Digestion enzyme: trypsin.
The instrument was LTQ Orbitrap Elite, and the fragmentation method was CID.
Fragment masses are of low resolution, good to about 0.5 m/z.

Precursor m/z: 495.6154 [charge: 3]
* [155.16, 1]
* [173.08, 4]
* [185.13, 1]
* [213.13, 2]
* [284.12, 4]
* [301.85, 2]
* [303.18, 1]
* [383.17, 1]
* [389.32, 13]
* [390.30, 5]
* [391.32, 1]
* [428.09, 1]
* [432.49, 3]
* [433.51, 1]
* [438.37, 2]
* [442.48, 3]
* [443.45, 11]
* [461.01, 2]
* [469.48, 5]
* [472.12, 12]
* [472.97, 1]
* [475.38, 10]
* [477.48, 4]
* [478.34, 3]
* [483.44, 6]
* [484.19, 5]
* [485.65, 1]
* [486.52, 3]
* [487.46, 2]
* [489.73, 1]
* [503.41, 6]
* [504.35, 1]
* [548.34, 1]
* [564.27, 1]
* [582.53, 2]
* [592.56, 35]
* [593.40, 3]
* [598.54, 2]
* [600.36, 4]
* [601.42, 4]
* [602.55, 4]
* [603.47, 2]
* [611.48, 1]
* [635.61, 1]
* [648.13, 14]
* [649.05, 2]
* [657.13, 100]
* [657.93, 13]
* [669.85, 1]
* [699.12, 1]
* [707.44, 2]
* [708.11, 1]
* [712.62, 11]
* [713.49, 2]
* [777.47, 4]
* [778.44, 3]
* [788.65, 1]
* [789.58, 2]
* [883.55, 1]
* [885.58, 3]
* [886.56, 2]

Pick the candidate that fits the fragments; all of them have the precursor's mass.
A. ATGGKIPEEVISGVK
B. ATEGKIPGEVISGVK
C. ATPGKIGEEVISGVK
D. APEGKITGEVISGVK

B, sequence ATEGKIPGEVISGVK.

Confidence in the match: near certain
Peak assignments:
  503.41 y5
  602.55 y6
  301.85 y6^2+
  885.58 y9
  443.45 y9^2+
  592.56 y12^2+
  657.13 y13^2+
  472.12 y14^3+
  173.08 b2
  600.36 b6
  883.55 b9
  442.48 b9^2+
  389.32 y12-18^3+
  648.13 y13-18^2+
  284.12 b3-18
  504.35 y5 13C
  603.47 y6 13C
  886.56 y9 13C